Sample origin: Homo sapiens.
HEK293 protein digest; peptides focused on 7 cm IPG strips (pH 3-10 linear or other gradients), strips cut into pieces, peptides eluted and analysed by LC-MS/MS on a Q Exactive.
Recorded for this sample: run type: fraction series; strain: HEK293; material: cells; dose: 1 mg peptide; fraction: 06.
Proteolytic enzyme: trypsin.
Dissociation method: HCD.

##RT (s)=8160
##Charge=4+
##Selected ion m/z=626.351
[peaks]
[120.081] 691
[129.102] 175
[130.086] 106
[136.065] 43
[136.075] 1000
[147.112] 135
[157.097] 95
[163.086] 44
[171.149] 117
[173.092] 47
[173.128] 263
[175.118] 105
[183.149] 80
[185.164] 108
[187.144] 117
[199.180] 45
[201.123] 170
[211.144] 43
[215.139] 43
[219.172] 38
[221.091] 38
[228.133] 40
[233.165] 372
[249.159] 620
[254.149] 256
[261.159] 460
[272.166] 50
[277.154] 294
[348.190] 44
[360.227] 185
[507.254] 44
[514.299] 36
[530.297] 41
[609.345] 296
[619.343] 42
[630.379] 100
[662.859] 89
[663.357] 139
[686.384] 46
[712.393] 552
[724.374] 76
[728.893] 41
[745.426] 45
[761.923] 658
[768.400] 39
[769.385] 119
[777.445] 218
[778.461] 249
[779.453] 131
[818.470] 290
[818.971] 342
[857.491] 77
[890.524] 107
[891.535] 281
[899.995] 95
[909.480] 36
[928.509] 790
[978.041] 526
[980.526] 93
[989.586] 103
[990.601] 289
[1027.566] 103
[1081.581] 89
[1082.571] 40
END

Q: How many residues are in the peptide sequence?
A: Residues: 22.

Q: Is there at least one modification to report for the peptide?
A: No, nothing to report.

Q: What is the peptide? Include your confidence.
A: YLATVVGYLVVSRPFLDLSHPR
Confidence: secure, 99%

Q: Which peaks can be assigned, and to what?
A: {"120.081": "immonium F", "129.102": "internal VG-CO", "136.075": "immonium Y", "157.097": "internal VG", "173.092": "internal AT", "173.128": "internal TV-CO", "175.118": "y1", "201.123": "internal TV", "221.091": "internal GY", "233.165": "internal FL-CO", "249.159": "a2", "261.159": "internal FL", "277.154": "b2", "348.190": "b3", "530.297": "b5-H2O", "609.345": "y5", "619.343": "y10²⁺", "662.859": "y11²⁺", "663.357": "y11²⁺ M+1", "686.384": "b7-H2O", "712.393": "y12²⁺", "724.374": "y6", "761.923": "y13²⁺", "818.470": "y14²⁺", "818.971": "y14²⁺ M+1", "899.995": "y15²⁺", "928.509": "y16²⁺", "978.041": "y17²⁺", "1027.566": "y18²⁺", "1081.581": "y9"}

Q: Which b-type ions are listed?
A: b2 and b3.

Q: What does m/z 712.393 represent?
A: The annotation at m/z 712.393 is y12²⁺, which stands for the last 12 residues (VSRPFLDLSHPR), charge 2+.

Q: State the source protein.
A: ATP-binding cassette sub-family D member 3 (ABCD3, P28288), residues 323 to 344.

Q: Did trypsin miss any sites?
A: Count: 0.